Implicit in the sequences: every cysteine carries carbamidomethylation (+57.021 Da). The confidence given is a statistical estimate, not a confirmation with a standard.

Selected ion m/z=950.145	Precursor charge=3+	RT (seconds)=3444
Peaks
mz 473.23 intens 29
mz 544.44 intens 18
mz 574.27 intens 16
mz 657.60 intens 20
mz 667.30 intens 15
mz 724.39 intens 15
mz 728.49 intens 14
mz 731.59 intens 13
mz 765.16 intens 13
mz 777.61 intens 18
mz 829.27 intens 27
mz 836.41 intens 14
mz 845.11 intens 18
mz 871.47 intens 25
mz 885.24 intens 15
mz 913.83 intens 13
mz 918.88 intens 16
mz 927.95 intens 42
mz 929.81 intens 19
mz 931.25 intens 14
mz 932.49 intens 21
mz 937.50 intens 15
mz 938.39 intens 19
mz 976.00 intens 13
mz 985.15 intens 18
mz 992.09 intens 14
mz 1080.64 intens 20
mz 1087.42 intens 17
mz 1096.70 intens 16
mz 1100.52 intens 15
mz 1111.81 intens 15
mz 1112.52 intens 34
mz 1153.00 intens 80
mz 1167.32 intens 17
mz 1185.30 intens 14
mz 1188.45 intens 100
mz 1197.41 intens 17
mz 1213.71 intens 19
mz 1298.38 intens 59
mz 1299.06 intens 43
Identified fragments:
  473.23 y5
  544.44 y6
  657.60 y7
  728.49 y8
  829.27 y9
  938.39 b8
  1096.70 b20++
  1153.00 b21++
  1167.32 b10
  1188.45 b22++
Potential peptides:
#1 SQQYWGGMNDGIVLLDELTALAPGTAK (0.90)
Mods: none; Monoisotopic mass: 2847.4113 Da; Explained intensity: 36%; Backbone bonds with an ion: 7 of 26; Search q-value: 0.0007; Observed mass: 2847.413 Da; Order taken from the database: S1-M8, N9-D10, G11-L18, P23-K27

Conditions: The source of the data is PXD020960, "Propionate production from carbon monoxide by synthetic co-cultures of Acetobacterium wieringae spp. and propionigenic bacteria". Species in the dataset: Acetobacterium wieringae and Anaerotignum neopropionicum DSM 3847. Sample conditions: strain: Acetobacterium wieringae strain JM + Anaerotignum neopropionicum DSM 3847; material: cell pellet; treatment: carbon monoxide with 20 mM acetate; medium: basal medium with 1 mM formate, 0.1 g/L yeast extract, 20 mM acetate, CO/N2/CO2 (50:30:20) headspace; time: day 4; extract: SDS lysate, in-gel trypsin digest; fraction: gel slice 2. enzyme=trypsin. The measurements used LTQ Orbitrap as the mass spectrometer and CID for fragmentation. MS2 resolution: low (0.5 m/z tolerance).